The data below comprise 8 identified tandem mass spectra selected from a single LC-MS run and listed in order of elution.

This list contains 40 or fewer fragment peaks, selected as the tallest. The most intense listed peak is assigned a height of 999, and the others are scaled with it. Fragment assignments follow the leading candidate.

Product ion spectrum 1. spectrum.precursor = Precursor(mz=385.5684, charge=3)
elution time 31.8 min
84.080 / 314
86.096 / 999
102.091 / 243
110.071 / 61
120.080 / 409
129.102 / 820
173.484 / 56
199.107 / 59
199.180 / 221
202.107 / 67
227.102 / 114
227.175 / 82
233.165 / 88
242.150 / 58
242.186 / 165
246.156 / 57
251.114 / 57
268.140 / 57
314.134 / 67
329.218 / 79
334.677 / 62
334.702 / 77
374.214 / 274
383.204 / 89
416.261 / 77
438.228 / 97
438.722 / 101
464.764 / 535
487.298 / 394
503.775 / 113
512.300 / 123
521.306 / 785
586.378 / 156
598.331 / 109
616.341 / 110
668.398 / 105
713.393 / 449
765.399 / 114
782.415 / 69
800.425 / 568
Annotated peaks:
246.156	y2 +RA
374.214	y3 +Q
487.298	y4 +I
616.341	y5 +E
713.393	y6 +P
800.425	y7 +S
464.764	y8(2+) +K
521.306	y9(2+) +L
227.175	b2 +IL
668.398	b6
334.702	b6(2+)
598.331	y5-H2O
782.415	y7-H2O
512.300	y9-H2O(2+)
199.180	a2
199.107	int. PE-CO
227.102	int. PE
242.150	int. IQ
242.186	int. LK
314.134	int. SPE
329.218	int. LKS
84.080	immonium K-NH3
86.096	immonium L/I
First choice: ILKSPEIQRA [near certain]
PTMs: none; Precursor error: +1.3 ppm; Matched intensity: 69%

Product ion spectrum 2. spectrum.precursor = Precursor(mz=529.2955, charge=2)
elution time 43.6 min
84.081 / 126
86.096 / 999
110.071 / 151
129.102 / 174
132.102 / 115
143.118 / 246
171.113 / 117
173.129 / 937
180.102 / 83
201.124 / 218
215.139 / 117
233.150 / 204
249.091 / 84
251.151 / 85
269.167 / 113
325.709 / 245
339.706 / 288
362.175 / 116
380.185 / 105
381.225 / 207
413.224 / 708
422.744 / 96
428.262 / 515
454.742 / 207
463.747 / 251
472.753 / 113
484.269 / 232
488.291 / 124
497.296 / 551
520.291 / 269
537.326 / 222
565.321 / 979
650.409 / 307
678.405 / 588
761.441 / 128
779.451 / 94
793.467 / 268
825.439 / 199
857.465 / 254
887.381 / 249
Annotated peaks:
132.102	y1 +L
233.150	y2 +T
380.185	y3 +M[Oxidation]
857.465	y7
201.124	b2 +SL
428.262	b4 +AR
565.321	b5 +H
678.405	b6 +L
339.706	b6(2+)
825.439	b7 +M[Oxidation]
413.224	b7(2+)
463.747	b8(2+) +T
215.139	y2-H2O
362.175	y3-H2O
793.467	y7-CH4SO
761.441	b7-CH4SO
454.742	b8-H2O(2+)
173.129	a2
537.326	a5
650.409	a6
497.296	precursor-CH4SO(2+)
520.291	precursor-H2O(2+)
249.091	int. M[Oxidation]T
251.151	int. HL
86.096	immonium L/I
110.071	immonium H
First choice: SLARHLM[Oxidation]TL [near certain]
PTMs: oxidation on M7; Precursor error: +1.4 ppm; Matched intensity: 80%

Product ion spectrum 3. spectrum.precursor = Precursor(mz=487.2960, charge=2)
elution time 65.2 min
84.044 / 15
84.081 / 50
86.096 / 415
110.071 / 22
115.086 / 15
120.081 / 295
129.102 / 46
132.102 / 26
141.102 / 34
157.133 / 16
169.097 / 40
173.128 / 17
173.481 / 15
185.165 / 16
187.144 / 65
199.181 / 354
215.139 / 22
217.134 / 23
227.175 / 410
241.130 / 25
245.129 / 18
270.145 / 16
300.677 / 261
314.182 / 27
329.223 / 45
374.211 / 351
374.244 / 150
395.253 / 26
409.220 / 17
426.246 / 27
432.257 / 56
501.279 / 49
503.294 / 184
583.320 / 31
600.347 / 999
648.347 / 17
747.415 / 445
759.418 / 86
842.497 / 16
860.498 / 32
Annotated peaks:
432.257	y4
503.294	y5 +A
600.347	y6 +P
300.677	y6(2+)
747.415	y7 +F
374.211	y7(2+)
860.498	y8 +L
227.175	b2 +LL
374.244	b3 +F
314.182	y3-NH3
583.320	y6-NH3
199.181	a2
141.102	int. PA-CO
169.097	int. PA
217.134	int. FP-CO
245.129	int. FP
270.145	int. PAT
426.246	int. PATR
86.096	immonium L/I
120.081	immonium F
First choice: LLFPATRGV [very likely]; or LLFPQSRL [long shot]
Another sequence also explains some of the peaks.
PTMs: none; Precursor error: +1.8 ppm; Matched intensity: 87%

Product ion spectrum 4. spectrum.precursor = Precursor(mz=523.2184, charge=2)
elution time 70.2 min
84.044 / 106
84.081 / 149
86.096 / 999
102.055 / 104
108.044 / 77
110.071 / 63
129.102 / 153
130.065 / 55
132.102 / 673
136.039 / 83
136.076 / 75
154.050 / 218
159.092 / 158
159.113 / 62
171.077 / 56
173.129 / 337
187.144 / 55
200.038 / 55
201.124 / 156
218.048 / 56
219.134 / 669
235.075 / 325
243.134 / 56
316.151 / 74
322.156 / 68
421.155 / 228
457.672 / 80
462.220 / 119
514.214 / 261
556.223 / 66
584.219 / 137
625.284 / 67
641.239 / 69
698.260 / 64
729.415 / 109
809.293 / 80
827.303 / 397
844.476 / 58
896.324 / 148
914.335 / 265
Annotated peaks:
132.102	y1 +L
219.134	y2 +S
462.220	y5 +GGE
625.284	y6 +Y
235.075	b2 +SM[Oxidation]
421.155	b3 +W
584.219	b4 +Y
641.239	b5 +G
698.260	b6 +G
827.303	b7 +E
914.335	b8 +S
201.124	y2-H2O
171.077	b2-CH4SO
809.293	b7-H2O
896.324	b8-H2O
556.223	a4
514.214	precursor-H2O(2+)
84.044	immonium E-H2O
86.096	immonium L/I
102.055	immonium E
136.076	immonium Y
159.092	immonium W
First choice: SM[Oxidation]WYGGESL [near certain]
PTMs: oxidation on M2; Precursor error: -0.0 ppm; Matched intensity: 74%

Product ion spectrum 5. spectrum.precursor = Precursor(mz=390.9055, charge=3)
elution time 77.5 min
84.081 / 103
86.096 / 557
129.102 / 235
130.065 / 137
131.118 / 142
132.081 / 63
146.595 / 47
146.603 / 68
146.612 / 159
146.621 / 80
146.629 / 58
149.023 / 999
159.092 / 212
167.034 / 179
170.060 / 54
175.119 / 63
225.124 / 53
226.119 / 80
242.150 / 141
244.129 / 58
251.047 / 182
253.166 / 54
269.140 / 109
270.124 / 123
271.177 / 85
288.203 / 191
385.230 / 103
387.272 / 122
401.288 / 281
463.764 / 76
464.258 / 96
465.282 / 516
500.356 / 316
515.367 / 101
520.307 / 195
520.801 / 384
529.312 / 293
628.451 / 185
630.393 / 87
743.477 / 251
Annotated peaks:
288.203	y2 +RL
401.288	y3 +L
500.356	y4 +V
628.451	y5 +K
743.477	y6 +D
465.282	y7(2+) +W
529.312	y8(2+) +Q
242.150	b2 +LQ
520.307	b8(2+)
271.177	y2-NH3
520.801	y8-NH3(2+)
225.124	b2-NH3
385.230	precursor-NH3(3+)
244.129	int. DK
84.081	immonium K-NH3
86.096	immonium L/I
159.092	immonium W
First choice: LQWDKVLRL [near certain]
PTMs: none; Precursor error: +2.2 ppm; Matched intensity: 54%

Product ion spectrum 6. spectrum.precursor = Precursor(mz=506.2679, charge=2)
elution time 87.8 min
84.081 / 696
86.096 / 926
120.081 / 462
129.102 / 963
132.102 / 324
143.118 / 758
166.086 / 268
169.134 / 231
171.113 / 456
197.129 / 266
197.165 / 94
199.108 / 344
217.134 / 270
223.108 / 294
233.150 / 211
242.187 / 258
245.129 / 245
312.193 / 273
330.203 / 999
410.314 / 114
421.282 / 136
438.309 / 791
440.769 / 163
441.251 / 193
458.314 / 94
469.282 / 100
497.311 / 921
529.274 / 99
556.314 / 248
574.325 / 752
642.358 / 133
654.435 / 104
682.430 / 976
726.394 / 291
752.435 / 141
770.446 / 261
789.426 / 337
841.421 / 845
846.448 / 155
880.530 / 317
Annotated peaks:
166.086	y1 +F
223.108	y2 +G
726.394	y6
841.421	y7 +D
171.113	b2 +GL
529.274	b5 +DSR
642.358	b6 +L
789.426	b7 +F
846.448	b8 +G
143.118	a2
86.096	immonium L/I
120.081	immonium F
First choice: GLDSRLFGF [near certain]
PTMs: none; Precursor error: +2.7 ppm; Matched intensity: 32%

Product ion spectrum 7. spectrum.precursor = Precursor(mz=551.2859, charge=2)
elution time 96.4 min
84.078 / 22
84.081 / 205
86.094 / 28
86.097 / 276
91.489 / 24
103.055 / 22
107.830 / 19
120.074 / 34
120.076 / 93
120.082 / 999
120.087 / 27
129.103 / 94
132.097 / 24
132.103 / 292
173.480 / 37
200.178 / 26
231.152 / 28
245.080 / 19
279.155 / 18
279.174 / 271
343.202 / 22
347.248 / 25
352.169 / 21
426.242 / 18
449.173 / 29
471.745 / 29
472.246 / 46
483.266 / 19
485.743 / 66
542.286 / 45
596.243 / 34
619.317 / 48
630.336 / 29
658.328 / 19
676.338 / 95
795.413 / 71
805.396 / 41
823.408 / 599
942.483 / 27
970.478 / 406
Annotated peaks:
132.103	y1 +L
279.174	y2 +F
426.242	y3 +F
483.266	y4 +G
630.336	y5 +F
343.202	b3 +KVD
472.246	b4 +E
619.317	b5 +F
676.338	b6 +G
823.408	b7 +F
970.478	b8 +F
485.743	b8(2+)
658.328	b6-H2O
805.396	b7-H2O
200.178	a2
795.413	a7
942.483	a8
542.286	precursor-H2O(2+)
245.080	int. DE
352.169	int. FGF
449.173	int. DEFG
84.081	immonium K-NH3
86.097	immonium L/I
120.082	immonium F
First choice: KVDEFGFFL [near certain]
PTMs: none; Precursor error: +2.7 ppm; Matched intensity: 87%

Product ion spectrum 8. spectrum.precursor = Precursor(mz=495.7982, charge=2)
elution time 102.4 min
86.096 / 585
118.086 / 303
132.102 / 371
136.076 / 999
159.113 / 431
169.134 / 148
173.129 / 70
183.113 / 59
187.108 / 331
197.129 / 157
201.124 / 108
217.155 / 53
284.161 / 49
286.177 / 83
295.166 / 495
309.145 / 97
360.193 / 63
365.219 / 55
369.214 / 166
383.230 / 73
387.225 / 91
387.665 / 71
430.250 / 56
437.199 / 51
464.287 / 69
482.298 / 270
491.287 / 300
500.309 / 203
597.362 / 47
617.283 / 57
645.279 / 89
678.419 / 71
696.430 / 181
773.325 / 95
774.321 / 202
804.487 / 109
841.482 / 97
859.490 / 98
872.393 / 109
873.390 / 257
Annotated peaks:
132.102	y1 +L
295.166	y2 +Y
491.287	y4 +PV
804.487	y7 +VTL
187.108	b2 +SV
286.177	b3 +V
387.225	b4 +T
500.309	b5 +L
597.362	b6 +P
696.430	b7 +V
859.490	b8 +Y
369.214	b4-H2O
482.298	b5-H2O
678.419	b7-H2O
841.482	b8-H2O
159.113	a2
169.134	int. PV-CO
173.129	int. VT-CO
183.113	int. VT-H2O
197.129	int. PV
201.124	int. VT
360.193	int. PVY
86.096	immonium L/I
136.076	immonium Y
First choice: SVVTLPVYL [near certain]
PTMs: none; Precursor error: +2.1 ppm; Matched intensity: 77%

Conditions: The sample derives from Homo sapiens. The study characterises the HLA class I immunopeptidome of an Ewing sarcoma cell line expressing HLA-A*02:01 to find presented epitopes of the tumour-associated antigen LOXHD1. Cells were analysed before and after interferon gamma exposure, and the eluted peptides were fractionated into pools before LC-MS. Sample conditions: run type: fraction series; strain: SK-N-MC expressing HLA-A*02:01; material: cells; health: Ewing sarcoma; treatment: interferon gamma; dose: 100 IU/mL; time: 24 h; extract: HLA class I peptides (bb7.2 immunoprecipitation); fraction: 3. Protease digestion: not performed. Spectra were recorded on Orbitrap Fusion using HCD fragmentation.